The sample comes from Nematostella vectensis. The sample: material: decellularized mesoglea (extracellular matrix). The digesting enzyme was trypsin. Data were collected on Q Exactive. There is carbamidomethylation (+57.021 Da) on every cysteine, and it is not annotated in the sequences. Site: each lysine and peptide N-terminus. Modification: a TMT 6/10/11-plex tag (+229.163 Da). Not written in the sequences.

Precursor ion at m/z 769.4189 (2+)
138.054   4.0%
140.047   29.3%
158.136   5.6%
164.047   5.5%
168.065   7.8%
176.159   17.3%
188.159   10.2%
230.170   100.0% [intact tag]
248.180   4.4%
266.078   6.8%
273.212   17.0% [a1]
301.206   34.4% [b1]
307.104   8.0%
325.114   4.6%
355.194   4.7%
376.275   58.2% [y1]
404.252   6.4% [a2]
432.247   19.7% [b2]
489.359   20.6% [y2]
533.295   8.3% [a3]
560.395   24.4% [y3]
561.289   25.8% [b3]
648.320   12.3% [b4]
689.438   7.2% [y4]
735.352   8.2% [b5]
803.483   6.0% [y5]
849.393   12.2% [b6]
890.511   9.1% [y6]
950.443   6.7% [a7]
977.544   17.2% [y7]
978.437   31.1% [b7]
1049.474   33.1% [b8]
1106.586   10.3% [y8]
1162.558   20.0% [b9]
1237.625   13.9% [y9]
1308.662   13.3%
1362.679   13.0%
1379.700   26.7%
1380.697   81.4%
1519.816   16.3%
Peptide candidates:
  AMESSNEAIK, 99%
Chemical formula: C59[13C]8H114N14[15N]2O22S; Backbone bonds with an ion: 9 of 9; Protein match: Talin (NEMVEDRAFT_v1g159935, A7RL15); Protein positions: 2165-2174; Neutral mass: 1536.823 Da; Residues whose order the peaks leave open: none